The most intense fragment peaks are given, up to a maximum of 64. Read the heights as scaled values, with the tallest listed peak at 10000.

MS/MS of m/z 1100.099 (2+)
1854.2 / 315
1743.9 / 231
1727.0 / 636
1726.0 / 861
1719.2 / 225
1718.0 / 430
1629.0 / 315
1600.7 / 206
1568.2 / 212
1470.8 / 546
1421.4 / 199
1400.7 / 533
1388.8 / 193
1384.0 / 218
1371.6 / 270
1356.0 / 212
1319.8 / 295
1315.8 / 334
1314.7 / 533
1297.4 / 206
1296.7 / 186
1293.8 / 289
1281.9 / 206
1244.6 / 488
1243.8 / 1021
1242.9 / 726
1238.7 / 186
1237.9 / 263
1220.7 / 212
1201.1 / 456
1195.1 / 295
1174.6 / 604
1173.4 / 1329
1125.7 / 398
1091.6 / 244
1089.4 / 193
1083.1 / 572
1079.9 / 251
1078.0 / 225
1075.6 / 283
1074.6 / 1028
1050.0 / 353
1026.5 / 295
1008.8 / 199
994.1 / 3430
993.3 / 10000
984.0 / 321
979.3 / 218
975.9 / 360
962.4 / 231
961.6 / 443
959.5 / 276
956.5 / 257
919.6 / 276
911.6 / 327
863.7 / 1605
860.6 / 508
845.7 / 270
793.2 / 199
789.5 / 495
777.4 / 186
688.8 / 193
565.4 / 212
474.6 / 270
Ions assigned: b6-H2O at 565.4; y8 at 789.5; y9 at 860.6; y10 at 961.6; y20++ at 993.3; b10 at 1026.5; y11 at 1074.6; y11 isotope at 1075.6; b11 at 1125.7; b12-H2O at 1220.7; y14 at 1400.7; y17 at 1718.0
First choice: TIPGITTDNIVITATDIAGNAK
How sure: probable, 90%
Share of listed intensity explained: 40%; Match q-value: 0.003

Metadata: Species listed for the study: Bathymodiolus thermophilus and Bathymodiolus azoricus. Sample conditions: material: gill tissue. Digest: trypsin. Fragment tolerance: 0.5 m/z.